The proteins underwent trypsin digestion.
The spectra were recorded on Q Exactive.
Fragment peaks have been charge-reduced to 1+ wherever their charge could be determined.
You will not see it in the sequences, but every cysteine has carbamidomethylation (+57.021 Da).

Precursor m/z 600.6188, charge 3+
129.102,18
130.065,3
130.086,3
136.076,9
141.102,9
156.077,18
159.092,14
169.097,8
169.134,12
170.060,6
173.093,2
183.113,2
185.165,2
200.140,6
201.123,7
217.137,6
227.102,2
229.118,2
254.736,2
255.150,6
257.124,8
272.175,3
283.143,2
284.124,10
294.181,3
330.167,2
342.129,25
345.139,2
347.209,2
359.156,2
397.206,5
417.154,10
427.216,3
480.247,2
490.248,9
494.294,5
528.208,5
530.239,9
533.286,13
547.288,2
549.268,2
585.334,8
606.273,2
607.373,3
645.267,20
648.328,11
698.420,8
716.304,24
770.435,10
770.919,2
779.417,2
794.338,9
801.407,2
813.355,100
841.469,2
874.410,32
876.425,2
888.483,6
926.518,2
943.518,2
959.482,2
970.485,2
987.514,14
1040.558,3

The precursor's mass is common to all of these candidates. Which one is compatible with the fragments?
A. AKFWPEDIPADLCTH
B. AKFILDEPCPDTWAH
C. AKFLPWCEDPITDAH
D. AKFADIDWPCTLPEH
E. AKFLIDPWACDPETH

A fits best.

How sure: confident
Peak labels: int PA-CO at 141.102, y1 at 156.077, imm W at 159.092, int PA at 169.097, b2-NH3 at 183.113, b2 at 200.140, int DI-CO at 201.123, int PE at 227.102, int DI at 229.118, y2 at 257.124, int PAD at 284.124, int PED at 342.129, b3 at 347.209, int DIPA at 397.206, y3 at 417.154, int WPED at 528.208, y4 at 530.239, b4 at 533.286, y5 at 645.267, y6 at 716.304, y7 at 813.355, b7 at 874.410